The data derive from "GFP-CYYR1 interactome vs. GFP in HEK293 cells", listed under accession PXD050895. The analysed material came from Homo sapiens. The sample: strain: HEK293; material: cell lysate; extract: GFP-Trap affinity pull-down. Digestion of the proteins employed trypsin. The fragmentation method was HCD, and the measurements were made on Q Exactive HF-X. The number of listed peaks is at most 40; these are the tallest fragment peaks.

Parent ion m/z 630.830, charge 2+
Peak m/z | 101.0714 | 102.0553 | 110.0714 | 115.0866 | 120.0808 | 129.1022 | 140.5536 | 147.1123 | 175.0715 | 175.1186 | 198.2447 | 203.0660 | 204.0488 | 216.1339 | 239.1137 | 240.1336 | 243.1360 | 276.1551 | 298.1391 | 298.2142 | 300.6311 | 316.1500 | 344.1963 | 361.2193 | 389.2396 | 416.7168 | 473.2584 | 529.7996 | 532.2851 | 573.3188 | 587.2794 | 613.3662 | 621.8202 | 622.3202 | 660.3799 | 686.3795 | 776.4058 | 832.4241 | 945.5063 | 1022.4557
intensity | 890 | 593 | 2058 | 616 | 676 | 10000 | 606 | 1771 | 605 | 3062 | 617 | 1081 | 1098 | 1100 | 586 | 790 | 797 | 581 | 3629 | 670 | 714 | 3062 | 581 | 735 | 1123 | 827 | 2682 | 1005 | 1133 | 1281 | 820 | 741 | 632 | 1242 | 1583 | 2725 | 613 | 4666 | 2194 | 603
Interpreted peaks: 175.1186: y1 +R; 532.2851: y5; 660.3799: y6 +K; 832.4241: y8 +GD; 416.7168: y8(2+); 945.5063: y9 +L; 473.2584: y9(2+); 529.7996: y10(2+) +L; 573.3188: y11(2+) +S; 203.0660: b2 +DS; 316.1500: b3 +L; 298.1391: b3-H2O; 175.0715: a2; 621.8202: precursor-H2O(2+); 622.3202: precursor-NH3(2+); 101.0714: imm(Q)
Potential peptides:
1) DSLLGDKGQTAR 0.99
Explained intensity: 49%
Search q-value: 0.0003
Protein match: DNA replication licensing factor MCM7 (MCM7, P33993)
Organism: Homo sapiens